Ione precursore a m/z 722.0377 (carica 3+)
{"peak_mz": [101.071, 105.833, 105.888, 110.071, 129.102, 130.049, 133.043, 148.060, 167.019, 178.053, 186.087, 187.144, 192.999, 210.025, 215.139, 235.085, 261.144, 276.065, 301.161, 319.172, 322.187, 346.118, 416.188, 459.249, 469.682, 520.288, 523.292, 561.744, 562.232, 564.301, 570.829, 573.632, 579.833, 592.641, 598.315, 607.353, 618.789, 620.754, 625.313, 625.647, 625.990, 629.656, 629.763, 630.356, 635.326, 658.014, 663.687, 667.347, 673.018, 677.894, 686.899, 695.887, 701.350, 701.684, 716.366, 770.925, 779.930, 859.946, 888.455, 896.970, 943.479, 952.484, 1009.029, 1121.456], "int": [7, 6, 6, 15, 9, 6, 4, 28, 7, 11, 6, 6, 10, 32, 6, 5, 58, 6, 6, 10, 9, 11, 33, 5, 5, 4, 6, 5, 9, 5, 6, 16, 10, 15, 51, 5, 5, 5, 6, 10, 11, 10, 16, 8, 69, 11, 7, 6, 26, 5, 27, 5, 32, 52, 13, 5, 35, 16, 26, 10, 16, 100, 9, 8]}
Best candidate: GSRN[+0.9840]GKTSKKITIADC[+57.0215]GQLE, highly likely
Mods: deamidation on N4 and carbamidomethylation on C16
Error: -1.9 ppm
Share of listed intensity explained: 47%
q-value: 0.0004
Organism: Homo sapiens
Neutral mass: 2163.091 Da
Residues the ladder does not order: G1-R3, G5-K10, A14-D15
Fragment annotation:
148.060	y1
261.144	y2
301.161	b3
416.188	b4
523.292	b10++
579.833	b11++
630.356	b12++
686.899	b13++
779.930	b15++
859.946	b16++
888.455	b17++
952.484	b18++
1009.029	b19++
130.049	y1-H2O
570.829	b11-H2O++
677.894	b13-H2O++
770.925	b15-H2O++
943.479	b18-H2O++
716.366	parent-NH3+++
186.087	int. GQ
187.144	int. IT-CO
215.139	int. IT
276.065	int. DC[+57.0215]
346.118	int. C[+57.0215]GQ
101.071	Imm-Q
133.043	Imm-C(cam)

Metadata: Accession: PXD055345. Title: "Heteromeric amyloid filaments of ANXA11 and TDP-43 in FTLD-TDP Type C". The biological source of the sample is Homo sapiens. Enzyme used for proteolysis: chymotrypsin. Note that the data were acquired on Q Exactive Plus with HCD fragmentation.